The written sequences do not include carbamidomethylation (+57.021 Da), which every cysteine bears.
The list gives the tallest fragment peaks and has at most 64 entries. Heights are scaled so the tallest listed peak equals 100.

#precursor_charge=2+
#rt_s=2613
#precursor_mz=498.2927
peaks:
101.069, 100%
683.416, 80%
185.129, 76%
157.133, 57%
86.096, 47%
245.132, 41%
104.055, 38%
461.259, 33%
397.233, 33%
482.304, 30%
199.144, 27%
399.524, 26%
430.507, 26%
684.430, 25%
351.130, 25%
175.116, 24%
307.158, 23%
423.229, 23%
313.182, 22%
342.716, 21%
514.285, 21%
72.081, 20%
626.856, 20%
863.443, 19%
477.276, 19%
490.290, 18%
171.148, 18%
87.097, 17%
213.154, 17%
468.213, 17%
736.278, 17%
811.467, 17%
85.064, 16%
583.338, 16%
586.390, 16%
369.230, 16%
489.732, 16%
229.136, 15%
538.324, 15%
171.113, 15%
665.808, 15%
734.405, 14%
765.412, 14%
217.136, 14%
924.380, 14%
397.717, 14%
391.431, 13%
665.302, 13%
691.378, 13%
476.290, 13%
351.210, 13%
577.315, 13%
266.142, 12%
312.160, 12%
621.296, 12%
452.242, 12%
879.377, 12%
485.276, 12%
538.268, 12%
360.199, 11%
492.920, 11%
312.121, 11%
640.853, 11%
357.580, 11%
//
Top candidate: ALETVLPPR (confidence 0.90)
PTMs: none
Intensity explained: 25%
Cleavages seen: 4 of 8
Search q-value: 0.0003
Measured neutral mass: 994.571 Da
Residues the ladder does not order: A1-L2, E3-V5
Fragment matches: immonium V at 72.081 | immonium L/I at 86.096 | a2 at 157.133 | y1 at 175.116 | b2 at 185.129 | y3 at 369.230 | y7-H2O 2+ at 397.233 | y7-NH3 2+ at 397.717 | y4 at 482.304 | b5 at 514.285 | y7 at 811.467

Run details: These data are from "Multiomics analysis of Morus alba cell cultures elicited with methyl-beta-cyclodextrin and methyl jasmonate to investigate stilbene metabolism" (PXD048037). Derived from Morus alba. Sample details: material: suspension culture cells; extract: total protein, phenol extraction, tryptic digest; time: 72 h. Protease: trypsin. Instrument = 6550 iFunnel Q-TOF LC/MS; fragmentation = CID.